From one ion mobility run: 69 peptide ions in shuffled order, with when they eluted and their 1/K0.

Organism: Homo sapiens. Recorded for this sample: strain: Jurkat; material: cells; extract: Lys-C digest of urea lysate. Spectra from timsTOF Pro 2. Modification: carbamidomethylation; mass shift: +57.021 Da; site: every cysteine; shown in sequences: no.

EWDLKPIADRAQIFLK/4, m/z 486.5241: 40.7 min, 1/K0 0.812
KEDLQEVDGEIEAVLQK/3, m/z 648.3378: 39.7 min, 1/K0 0.865
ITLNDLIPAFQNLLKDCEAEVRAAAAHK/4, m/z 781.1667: 53.0 min, 1/K0 0.933
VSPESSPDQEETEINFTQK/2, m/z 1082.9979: 29.0 min, 1/K0 1.139
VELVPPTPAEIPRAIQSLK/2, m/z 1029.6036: 41.5 min, 1/K0 1.206
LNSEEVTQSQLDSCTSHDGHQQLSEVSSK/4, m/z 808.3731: 24.9 min, 1/K0 0.941
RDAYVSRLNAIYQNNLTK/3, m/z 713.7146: 30.1 min, 1/K0 0.920
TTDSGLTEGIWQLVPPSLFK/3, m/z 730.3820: 53.5 min, 1/K0 0.877
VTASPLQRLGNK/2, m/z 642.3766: 23.8 min, 1/K0 0.930
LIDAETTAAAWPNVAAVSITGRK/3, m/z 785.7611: 39.0 min, 1/K0 1.040
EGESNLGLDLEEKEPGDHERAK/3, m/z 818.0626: 24.7 min, 1/K0 0.947
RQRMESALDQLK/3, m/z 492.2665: 22.8 min, 1/K0 0.795
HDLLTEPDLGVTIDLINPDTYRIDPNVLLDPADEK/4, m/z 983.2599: 50.7 min, 1/K0 1.114
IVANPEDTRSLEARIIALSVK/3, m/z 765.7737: 38.8 min, 1/K0 1.033
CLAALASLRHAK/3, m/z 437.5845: 25.2 min, 1/K0 0.780
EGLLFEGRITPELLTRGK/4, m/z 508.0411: 38.0 min, 1/K0 0.793
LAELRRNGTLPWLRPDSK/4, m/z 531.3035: 29.7 min, 1/K0 0.860
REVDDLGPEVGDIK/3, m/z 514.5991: 27.7 min, 1/K0 0.805
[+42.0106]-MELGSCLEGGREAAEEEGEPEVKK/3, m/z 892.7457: 32.4 min, 1/K0 1.064
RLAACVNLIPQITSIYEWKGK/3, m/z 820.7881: 41.9 min, 1/K0 1.047
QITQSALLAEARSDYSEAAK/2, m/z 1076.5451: 33.2 min, 1/K0 1.261
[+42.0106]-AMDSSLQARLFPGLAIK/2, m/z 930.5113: 46.1 min, 1/K0 1.163
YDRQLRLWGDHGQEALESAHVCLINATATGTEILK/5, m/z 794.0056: 39.7 min, 1/K0 1.007
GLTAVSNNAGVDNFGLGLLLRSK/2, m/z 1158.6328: 43.7 min, 1/K0 1.268
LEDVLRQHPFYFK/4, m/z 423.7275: 32.8 min, 1/K0 0.750
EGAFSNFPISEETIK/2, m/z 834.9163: 37.6 min, 1/K0 1.037
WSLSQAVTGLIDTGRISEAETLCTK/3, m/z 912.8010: 48.6 min, 1/K0 1.001
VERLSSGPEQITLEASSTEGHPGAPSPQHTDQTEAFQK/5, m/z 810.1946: 28.2 min, 1/K0 1.025
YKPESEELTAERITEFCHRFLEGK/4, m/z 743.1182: 36.8 min, 1/K0 0.942
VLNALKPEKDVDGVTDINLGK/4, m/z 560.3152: 31.3 min, 1/K0 0.847
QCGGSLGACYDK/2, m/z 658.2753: 20.0 min, 1/K0 0.899
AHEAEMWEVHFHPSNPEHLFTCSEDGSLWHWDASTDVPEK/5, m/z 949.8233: 39.5 min, 1/K0 1.088
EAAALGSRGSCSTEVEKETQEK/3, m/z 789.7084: 18.9 min, 1/K0 1.003
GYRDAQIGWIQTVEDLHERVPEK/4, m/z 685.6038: 36.8 min, 1/K0 0.885
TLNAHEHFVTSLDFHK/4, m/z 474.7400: 27.4 min, 1/K0 0.764
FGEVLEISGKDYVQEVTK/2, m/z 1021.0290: 36.3 min, 1/K0 1.195
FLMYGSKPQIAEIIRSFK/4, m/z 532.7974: 40.9 min, 1/K0 0.836
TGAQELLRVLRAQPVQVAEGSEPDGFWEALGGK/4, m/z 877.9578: 46.2 min, 1/K0 0.912
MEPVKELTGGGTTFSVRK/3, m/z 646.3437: 28.1 min, 1/K0 0.907
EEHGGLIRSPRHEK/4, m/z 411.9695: 12.7 min, 1/K0 0.709
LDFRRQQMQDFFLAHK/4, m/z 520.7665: 33.3 min, 1/K0 0.751
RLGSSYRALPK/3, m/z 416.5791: 18.5 min, 1/K0 0.741
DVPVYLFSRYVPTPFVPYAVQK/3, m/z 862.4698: 49.8 min, 1/K0 0.988
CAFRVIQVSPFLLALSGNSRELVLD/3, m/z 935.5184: 51.0 min, 1/K0 1.159
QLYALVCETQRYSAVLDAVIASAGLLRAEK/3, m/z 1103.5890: 54.9 min, 1/K0 1.259
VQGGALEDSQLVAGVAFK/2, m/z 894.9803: 37.9 min, 1/K0 1.093
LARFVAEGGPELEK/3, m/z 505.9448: 27.3 min, 1/K0 0.813
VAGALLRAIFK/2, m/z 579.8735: 38.3 min, 1/K0 0.924
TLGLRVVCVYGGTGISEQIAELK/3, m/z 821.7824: 40.7 min, 1/K0 1.071
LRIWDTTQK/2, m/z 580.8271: 26.3 min, 1/K0 0.897
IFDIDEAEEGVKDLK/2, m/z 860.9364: 36.5 min, 1/K0 1.131
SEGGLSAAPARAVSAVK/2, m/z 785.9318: 24.8 min, 1/K0 1.029
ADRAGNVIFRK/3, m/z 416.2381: 18.8 min, 1/K0 0.707
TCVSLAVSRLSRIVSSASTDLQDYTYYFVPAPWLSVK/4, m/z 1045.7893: 56.6 min, 1/K0 0.959
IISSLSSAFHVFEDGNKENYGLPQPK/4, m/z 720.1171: 40.1 min, 1/K0 0.968
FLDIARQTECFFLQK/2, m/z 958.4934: 43.2 min, 1/K0 1.175
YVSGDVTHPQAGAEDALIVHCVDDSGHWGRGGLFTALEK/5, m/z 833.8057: 38.3 min, 1/K0 1.014
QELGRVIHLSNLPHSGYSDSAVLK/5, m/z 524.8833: 30.9 min, 1/K0 0.856
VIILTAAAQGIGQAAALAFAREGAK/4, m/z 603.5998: 49.0 min, 1/K0 0.907
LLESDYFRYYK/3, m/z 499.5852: 32.7 min, 1/K0 0.795
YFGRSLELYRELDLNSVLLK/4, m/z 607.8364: 42.7 min, 1/K0 0.871
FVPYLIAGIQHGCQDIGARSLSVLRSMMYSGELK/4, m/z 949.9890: 49.1 min, 1/K0 1.115
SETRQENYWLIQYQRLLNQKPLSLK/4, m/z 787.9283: 41.2 min, 1/K0 0.963
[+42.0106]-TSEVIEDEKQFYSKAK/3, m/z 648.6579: 32.0 min, 1/K0 0.878
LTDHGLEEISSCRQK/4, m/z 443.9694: 21.8 min, 1/K0 0.725
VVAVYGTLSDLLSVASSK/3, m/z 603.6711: 49.7 min, 1/K0 0.841
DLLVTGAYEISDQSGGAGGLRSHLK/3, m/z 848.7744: 34.5 min, 1/K0 0.998
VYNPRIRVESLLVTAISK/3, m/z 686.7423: 37.8 min, 1/K0 0.891
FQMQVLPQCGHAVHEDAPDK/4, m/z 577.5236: 27.5 min, 1/K0 0.875